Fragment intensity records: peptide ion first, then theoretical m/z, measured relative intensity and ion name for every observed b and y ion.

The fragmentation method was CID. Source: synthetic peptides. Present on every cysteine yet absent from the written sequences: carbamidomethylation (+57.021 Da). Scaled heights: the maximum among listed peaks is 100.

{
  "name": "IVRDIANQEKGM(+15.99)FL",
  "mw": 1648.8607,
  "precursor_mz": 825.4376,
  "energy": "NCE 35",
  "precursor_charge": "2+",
  "peakList": {"279.170": [7, "y2"],"369.261": [8, "b3"],"391.730": [1, "b7++"],"426.206": [3, "y3"],"455.759": [3, "b8++"],"483.227": [5, "y4"],"484.288": [37, "b4"],"520.280": [2, "b9++"],"527.255": [3, "y9++"],"584.328": [5, "b10++"],"597.372": [29, "b5"],"611.322": [30, "y5"],"612.838": [17, "b11++"],"641.311": [7, "y11++"],"668.409": [53, "b6"],"686.356": [51, "b12++"],"719.361": [23, "y12++"],"740.365": [15, "y6"],"759.890": [37, "b13++"],"768.896": [26, "y13++"],"782.452": [43, "b7"],"868.423": [6, "y7"],"910.510": [51, "b8"],"982.466": [15, "y8"],"1039.553": [100, "b9"],"1053.503": [17, "y9"],"1166.587": [19, "y10"],"1167.648": [93, "b10"],"1224.670": [12, "b11"],"1281.614": [6, "y11"],"1371.705": [1, "b12"],"1437.715": [1, "y12"],"1518.773": [1, "b13"]}
}

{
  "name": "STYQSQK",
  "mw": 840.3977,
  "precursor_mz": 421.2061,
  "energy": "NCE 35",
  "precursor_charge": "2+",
  "peakList": {"147.113": [5, "y1"],"189.087": [28, "b2"],"275.171": [2, "y2"],"327.166": [19, "y5++"],"352.150": [2, "b3"],"362.203": [17, "y3"],"377.690": [6, "y6++"],"480.209": [6, "b4"],"490.262": [17, "y4"],"567.241": [5, "b5"],"653.325": [100, "y5"],"695.299": [7, "b6"],"754.373": [1, "y6"]}
}

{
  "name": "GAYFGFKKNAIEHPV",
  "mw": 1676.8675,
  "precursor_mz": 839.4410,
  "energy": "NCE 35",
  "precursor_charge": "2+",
  "peakList": {"292.129": [2, "b3"],"352.198": [4, "y3"],"439.198": [1, "b4"],"450.242": [1, "b8++"],"454.253": [1, "y8++"],"481.241": [3, "y4"],"496.219": [2, "b5"],"507.264": [1, "b9++"],"518.301": [1, "y9++"],"591.835": [2, "y10++"],"594.325": [3, "y5"],"599.324": [1, "b11++"],"620.346": [3, "y11++"],"643.287": [6, "b6"],"665.362": [4, "y6"],"693.880": [11, "y12++"],"732.375": [100, "b13++"],"771.382": [2, "b7"],"775.412": [12, "y13++"],"779.405": [8, "y7"],"780.902": [14, "b14++"],"899.477": [6, "b8"],"907.500": [13, "y8"],"1013.520": [2, "b9"],"1035.595": [7, "y9"],"1084.557": [4, "b10"],"1182.663": [3, "y10"],"1197.641": [10, "b11"],"1239.684": [7, "y11"],"1326.684": [16, "b12"],"1386.753": [1, "y12"],"1463.743": [17, "b13"]}
}

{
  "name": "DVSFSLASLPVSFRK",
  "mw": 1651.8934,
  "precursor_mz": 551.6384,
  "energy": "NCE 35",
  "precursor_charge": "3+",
  "peakList": {"215.103": [8, "b2"],"269.161": [1, "y4++"],"302.135": [1, "b3"],"303.214": [1, "y2"],"318.695": [1, "y5++"],"367.221": [2, "y6++"],"423.763": [1, "y7++"],"449.203": [1, "b4"],"450.282": [1, "y3"],"467.279": [2, "y8++"],"502.798": [6, "y9++"],"536.235": [1, "b5"],"537.314": [1, "y4"],"559.340": [1, "y10++"],"602.856": [10, "y11++"],"636.383": [1, "y5"],"649.319": [1, "b6"],"676.390": [9, "y12++"],"719.906": [100, "y13++"],"720.356": [76, "b7"],"733.436": [1, "y6"],"769.440": [1, "y14++"],"807.388": [1, "b8"],"846.520": [1, "y7"],"920.472": [1, "b9"],"933.552": [1, "y8"],"1004.589": [1, "y9"]}
}

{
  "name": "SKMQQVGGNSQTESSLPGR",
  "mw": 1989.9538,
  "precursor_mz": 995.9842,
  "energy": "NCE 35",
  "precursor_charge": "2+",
  "peakList": {"329.193": [36, "y3"],"347.175": [1, "b3"],"442.277": [7, "y4"],"465.727": [1, "b9++"],"475.233": [4, "b4"],"509.243": [1, "b10++"],"529.309": [9, "y5"],"573.272": [1, "b11++"],"588.286": [1, "y11++"],"603.292": [2, "b5"],"616.341": [27, "y6"],"623.796": [1, "b12++"],"645.308": [2, "y13++"],"688.317": [1, "b13++"],"702.360": [16, "b6"],"745.384": [9, "y7"],"759.382": [4, "b7"],"775.349": [1, "b15++"],"816.403": [3, "b8"],"822.900": [3, "y16++"],"846.432": [17, "y8"],"880.418": [1, "b17++"],"888.421": [5, "y17++"],"930.446": [9, "b9"],"952.468": [10, "y18++"],"974.490": [13, "y9"],"1017.478": [3, "b10"],"1061.522": [18, "y10"],"1145.537": [7, "b11"],"1175.565": [9, "y11"],"1232.587": [22, "y12"],"1246.584": [3, "b12"],"1289.608": [100, "y13"],"1375.627": [11, "b13"],"1388.676": [38, "y14"],"1462.659": [4, "b14"],"1516.735": [15, "y15"],"1549.691": [4, "b15"],"1644.794": [12, "y16"],"1662.775": [31, "b16"],"1759.828": [1, "b17"],"1775.834": [1, "y17"],"1816.849": [1, "b18"]}
}

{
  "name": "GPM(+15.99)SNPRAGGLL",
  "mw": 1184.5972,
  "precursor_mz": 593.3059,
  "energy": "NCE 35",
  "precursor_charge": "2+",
  "peakList": {"245.186": [3, "y2"],"302.117": [3, "b3"],"302.207": [3, "y3"],"342.214": [1, "y7++"],"359.229": [1, "y4"],"378.677": [1, "b7++"],"389.149": [3, "b4"],"399.235": [1, "y8++"],"414.195": [1, "b8++"],"430.266": [2, "y5"],"442.706": [1, "b9++"],"442.751": [1, "y9++"],"471.217": [2, "b10++"],"503.192": [19, "b5"],"516.269": [4, "y10++"],"527.759": [45, "b11++"],"564.795": [8, "y11++"],"586.367": [3, "y6"],"600.245": [1, "b6"],"683.420": [100, "y7"],"756.346": [5, "b7"],"797.463": [10, "y8"],"827.383": [2, "b8"],"884.404": [21, "b9"],"884.495": [21, "y9"],"941.426": [3, "b10"],"1031.530": [4, "y10"],"1054.510": [2, "b11"]}
}

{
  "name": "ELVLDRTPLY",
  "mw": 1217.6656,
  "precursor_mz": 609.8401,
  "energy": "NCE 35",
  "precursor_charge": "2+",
  "peakList": {"182.081": [8, "y1"],"243.134": [23, "b2"],"295.165": [3, "y2"],"325.187": [3, "y5++"],"342.202": [24, "b3"],"363.711": [1, "b6++"],"382.701": [1, "y6++"],"392.218": [41, "y3"],"439.243": [7, "y7++"],"455.286": [8, "b4"],"462.761": [12, "b8++"],"493.266": [17, "y4"],"519.303": [52, "b9++"],"545.319": [2, "y9++"],"570.313": [3, "b5"],"649.367": [22, "y5"],"726.414": [11, "b6"],"764.394": [90, "y6"],"827.462": [54, "b7"],"877.478": [100, "y7"],"924.515": [4, "b8"],"976.546": [38, "y8"],"1037.599": [30, "b9"],"1089.630": [1, "y9"]}
}

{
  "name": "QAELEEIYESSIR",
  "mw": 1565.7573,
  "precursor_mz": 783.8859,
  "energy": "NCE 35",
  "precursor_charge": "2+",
  "peakList": {"288.203": [8, "y2"],"329.146": [7, "b3"],"375.235": [15, "y3"],"434.232": [1, "y7++"],"442.230": [5, "b4"],"462.267": [32, "y4"],"563.275": [2, "y9++"],"571.272": [9, "b5"],"591.310": [35, "y5"],"619.817": [6, "y10++"],"684.338": [11, "y11++"],"700.315": [10, "b6"],"754.373": [100, "y6"],"813.399": [15, "b7"],"867.457": [34, "y7"],"976.462": [9, "b8"],"996.500": [48, "y8"],"1105.505": [13, "b9"],"1125.542": [29, "y9"],"1192.537": [6, "b10"],"1238.626": [15, "y10"],"1279.569": [1, "b11"],"1367.669": [9, "y11"],"1392.653": [4, "b12"],"1438.706": [1, "y12"]}
}

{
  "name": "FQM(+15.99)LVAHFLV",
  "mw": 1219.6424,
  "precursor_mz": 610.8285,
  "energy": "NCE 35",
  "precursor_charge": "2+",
  "peakList": {"231.170": [3, "y2"],"276.134": [10, "b2"],"343.205": [1, "y6++"],"378.239": [2, "y3"],"422.213": [3, "b7++"],"423.170": [7, "b3"],"473.265": [1, "y8++"],"495.747": [25, "b8++"],"515.298": [8, "y4"],"536.254": [8, "b4"],"537.294": [3, "y9++"],"552.289": [100, "b9++"],"586.335": [15, "y5"],"635.322": [6, "b5"],"685.403": [8, "y6"],"706.359": [4, "b6"],"798.487": [7, "y7"],"843.418": [8, "b7"],"945.523": [17, "y8"],"990.487": [9, "b8"],"1073.581": [1, "y9"],"1103.571": [5, "b9"]}
}

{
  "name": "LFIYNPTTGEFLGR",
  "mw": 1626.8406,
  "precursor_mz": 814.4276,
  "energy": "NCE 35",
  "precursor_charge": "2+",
  "peakList": {"232.140": [1, "y2"],"261.160": [10, "b2"],"345.224": [3, "y3"],"374.244": [10, "b3"],"390.206": [1, "y7++"],"489.256": [3, "y9++"],"492.293": [10, "y4"],"537.307": [4, "b4"],"546.278": [3, "y10++"],"621.336": [3, "y5"],"627.809": [3, "y11++"],"651.350": [25, "b5"],"678.357": [16, "y6"],"684.351": [18, "y12++"],"748.403": [2, "b6"],"757.886": [3, "y13++"],"779.405": [7, "y7"],"849.451": [1, "b7"],"880.452": [5, "y8"],"950.498": [3, "b8"],"977.505": [100, "y9"],"1007.520": [1, "b9"],"1091.548": [42, "y10"],"1136.562": [4, "b10"],"1254.611": [27, "y11"],"1283.631": [2, "b11"],"1367.695": [5, "y12"],"1396.715": [4, "b12"],"1453.736": [1, "b13"]}
}

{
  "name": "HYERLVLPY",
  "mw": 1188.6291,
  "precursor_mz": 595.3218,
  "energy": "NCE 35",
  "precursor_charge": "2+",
  "peakList": {"182.081": [1, "y1"],"279.134": [63, "y2"],"293.640": [1, "b4++"],"301.130": [7, "b2"],"350.182": [1, "b5++"],"380.739": [1, "y6++"],"392.218": [14, "y3"],"399.716": [8, "b6++"],"430.172": [1, "b3"],"445.261": [1, "y7++"],"456.259": [26, "b7++"],"491.286": [2, "y4"],"504.785": [22, "b8++"],"526.792": [1, "y8++"],"586.273": [13, "b4"],"604.370": [1, "y5"],"699.357": [3, "b5"],"760.472": [3, "y6"],"798.426": [22, "b6"],"889.514": [15, "y7"],"911.510": [100, "b7"],"1008.562": [2, "b8"],"1052.578": [11, "y8"]}
}

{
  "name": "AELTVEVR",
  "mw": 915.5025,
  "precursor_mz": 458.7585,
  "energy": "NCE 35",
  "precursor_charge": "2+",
  "peakList": {"175.119": [3, "y1"],"201.087": [48, "b2"],"251.653": [1, "y4++"],"274.187": [9, "y2"],"302.177": [1, "y5++"],"314.171": [24, "b3"],"358.719": [22, "y6++"],"403.230": [31, "y3"],"415.219": [20, "b4"],"423.240": [4, "y7++"],"502.298": [34, "y4"],"514.287": [11, "b5"],"603.346": [66, "y5"],"643.330": [4, "b6"],"716.430": [100, "y6"],"742.398": [4, "b7"],"845.473": [1, "y7"]}
}

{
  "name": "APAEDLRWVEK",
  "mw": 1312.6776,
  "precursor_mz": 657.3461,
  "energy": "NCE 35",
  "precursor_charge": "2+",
  "peakList": {"240.134": [7, "b3"],"276.155": [9, "y2"],"359.206": [1, "y5++"],"369.177": [5, "b4"],"375.224": [3, "y3"],"377.198": [1, "b7++"],"415.748": [4, "y6++"],"470.238": [4, "b8++"],"473.261": [2, "y7++"],"484.204": [21, "b5"],"519.772": [7, "b9++"],"537.783": [8, "y8++"],"561.303": [11, "y4"],"573.301": [22, "y9++"],"584.293": [18, "b10++"],"597.288": [2, "b6"],"621.828": [100, "y10++"],"717.404": [10, "y5"],"753.389": [12, "b7"],"830.488": [37, "y6"],"939.468": [11, "b8"],"945.515": [20, "y7"],"1038.537": [48, "b9"],"1074.558": [15, "y8"],"1145.595": [19, "y9"],"1167.579": [42, "b10"],"1242.648": [1, "y10"]}
}